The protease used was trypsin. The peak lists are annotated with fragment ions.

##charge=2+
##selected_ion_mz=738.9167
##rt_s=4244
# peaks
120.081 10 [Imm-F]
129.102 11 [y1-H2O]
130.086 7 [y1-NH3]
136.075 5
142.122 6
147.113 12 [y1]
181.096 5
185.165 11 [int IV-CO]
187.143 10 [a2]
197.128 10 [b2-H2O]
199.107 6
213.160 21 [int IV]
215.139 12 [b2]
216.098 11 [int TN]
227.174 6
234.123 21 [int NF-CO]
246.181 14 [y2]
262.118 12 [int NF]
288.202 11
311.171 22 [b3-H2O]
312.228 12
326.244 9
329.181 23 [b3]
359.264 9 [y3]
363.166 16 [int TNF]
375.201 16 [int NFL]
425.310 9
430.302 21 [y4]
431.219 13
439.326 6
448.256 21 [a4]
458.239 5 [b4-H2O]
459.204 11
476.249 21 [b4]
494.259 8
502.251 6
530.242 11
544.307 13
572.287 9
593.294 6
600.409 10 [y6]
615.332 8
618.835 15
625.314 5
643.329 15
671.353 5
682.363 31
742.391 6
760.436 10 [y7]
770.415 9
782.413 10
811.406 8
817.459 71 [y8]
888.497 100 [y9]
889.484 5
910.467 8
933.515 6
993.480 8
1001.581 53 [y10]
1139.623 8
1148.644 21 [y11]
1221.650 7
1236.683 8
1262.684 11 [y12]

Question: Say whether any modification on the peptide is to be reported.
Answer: Yes. To be listed: carbamidomethylation on C8.

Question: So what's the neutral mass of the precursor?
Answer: With 1.00728 as the proton mass, (m/z − 1.00728) × 2 = 1475.819 Da.

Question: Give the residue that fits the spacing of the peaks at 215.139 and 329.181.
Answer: Difference 114.042, in line with asparagine (N) (residue mass 114.043).

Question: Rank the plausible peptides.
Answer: LTNFLAGC[Carbamidomethyl]GIAIVK (almost certain)
Probable second peptide in the scan: AEGLEPPDAIPTIVEPANQPR/3 at m/z 738.72, with y6 682.363, y7 811.406, y8 910.467, y11 1221.650